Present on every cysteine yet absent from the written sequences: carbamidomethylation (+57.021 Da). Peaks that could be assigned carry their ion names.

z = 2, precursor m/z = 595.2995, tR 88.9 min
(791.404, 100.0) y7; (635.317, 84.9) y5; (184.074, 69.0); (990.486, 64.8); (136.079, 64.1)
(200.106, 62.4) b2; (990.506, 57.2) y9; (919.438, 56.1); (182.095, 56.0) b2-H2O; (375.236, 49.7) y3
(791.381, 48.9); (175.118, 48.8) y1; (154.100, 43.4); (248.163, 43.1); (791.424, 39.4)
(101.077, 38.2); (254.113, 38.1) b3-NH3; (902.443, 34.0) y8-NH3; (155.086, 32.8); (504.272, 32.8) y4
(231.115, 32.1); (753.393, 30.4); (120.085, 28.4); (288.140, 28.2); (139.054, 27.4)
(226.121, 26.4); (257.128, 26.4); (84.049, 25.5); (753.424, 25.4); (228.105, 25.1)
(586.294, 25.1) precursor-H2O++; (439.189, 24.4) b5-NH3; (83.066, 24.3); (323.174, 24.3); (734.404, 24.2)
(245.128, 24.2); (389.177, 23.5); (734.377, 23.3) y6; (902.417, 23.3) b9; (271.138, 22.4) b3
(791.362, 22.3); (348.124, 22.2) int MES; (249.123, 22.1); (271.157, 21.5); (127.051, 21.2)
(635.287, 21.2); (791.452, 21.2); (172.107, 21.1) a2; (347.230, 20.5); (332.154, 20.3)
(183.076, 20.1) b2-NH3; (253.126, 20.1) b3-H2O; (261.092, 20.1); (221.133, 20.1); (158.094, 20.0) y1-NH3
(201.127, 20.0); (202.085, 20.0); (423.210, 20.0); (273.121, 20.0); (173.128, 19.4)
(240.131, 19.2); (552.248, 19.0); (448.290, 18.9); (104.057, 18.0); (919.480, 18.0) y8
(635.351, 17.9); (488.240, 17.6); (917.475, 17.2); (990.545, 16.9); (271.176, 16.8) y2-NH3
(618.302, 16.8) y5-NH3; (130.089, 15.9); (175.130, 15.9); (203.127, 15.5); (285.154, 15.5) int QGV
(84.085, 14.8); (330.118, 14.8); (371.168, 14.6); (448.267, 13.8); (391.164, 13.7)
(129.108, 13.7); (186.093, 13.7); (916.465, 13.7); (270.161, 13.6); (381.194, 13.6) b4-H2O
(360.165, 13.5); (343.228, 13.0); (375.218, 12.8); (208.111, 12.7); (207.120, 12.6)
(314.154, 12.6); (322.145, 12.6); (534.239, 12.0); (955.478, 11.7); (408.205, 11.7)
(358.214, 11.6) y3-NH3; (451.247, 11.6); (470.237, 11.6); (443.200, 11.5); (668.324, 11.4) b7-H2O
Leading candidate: QAAQGVMESLR - 99%
Mods: none
Elemental formula: C48H84N16O17S
Calculated monoisotopic mass: 1188.5921 Da
Intensity explained: 35%
Measured neutral mass: 1188.584 Da

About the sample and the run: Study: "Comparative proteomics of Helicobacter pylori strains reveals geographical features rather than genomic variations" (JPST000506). The study profiles the whole proteomes of 7 Helicobacter pylori strains by LC-MS/MS. It searches the data against a non-redundant tryptic peptide database built from 52 sequenced H. pylori genomes, so that strains without a sequenced genome can also be analysed. Strains are clustered by proteome profile and compared with genome-based clustering, and phosphorylation sites are identified. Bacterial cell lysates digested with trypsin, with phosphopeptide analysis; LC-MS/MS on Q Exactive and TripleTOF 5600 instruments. Sample details: organism: Helicobacter pylori. Proteolysis was carried out with trypsin.